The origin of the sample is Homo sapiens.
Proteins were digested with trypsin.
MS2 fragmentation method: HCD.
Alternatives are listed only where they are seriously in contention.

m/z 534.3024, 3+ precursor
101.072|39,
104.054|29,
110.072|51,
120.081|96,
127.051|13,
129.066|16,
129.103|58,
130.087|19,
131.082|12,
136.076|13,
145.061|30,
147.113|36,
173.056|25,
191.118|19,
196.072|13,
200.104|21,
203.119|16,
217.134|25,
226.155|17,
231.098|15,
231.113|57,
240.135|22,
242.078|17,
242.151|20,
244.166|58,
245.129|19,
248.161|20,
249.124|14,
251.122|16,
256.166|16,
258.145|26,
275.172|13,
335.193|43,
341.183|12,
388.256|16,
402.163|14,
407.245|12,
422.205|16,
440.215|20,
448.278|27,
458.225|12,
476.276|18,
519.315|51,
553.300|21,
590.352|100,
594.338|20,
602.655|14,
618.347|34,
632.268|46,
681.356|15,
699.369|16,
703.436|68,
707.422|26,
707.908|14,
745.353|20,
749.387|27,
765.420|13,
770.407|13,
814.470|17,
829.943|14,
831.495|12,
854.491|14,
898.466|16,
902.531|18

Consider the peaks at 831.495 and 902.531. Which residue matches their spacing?
The peaks are 71.036 apart, matching alanine (A) with residue mass 71.037.

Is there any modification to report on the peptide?
No, none.

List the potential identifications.
EKAELQAQLAALSTK (prob. 99%)

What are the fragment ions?
imm. Q 101.07 | y1-H2O 129.10 | y1-NH3 130.09 | y1 147.11 | b2-H2O 240.14 | y2 248.16 | internal LAA 256.17 | b2 258.15 | y3 335.19 | b6-H2O++ 341.18 | y8-H2O++ 407.25 | b4-H2O 440.22 | y4 448.28 | b4 458.23 | y5 519.32 | b5-H2O 553.30 | y6 590.35 | b6-H2O 681.36 | b6 699.37 | y7 703.44 | b7 770.41 | y8-NH3 814.47 | y8 831.50 | b8 898.47 | y9 902.53

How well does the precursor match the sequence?
By calculation the m/z is 534.3017, which means an error of +1.4 ppm.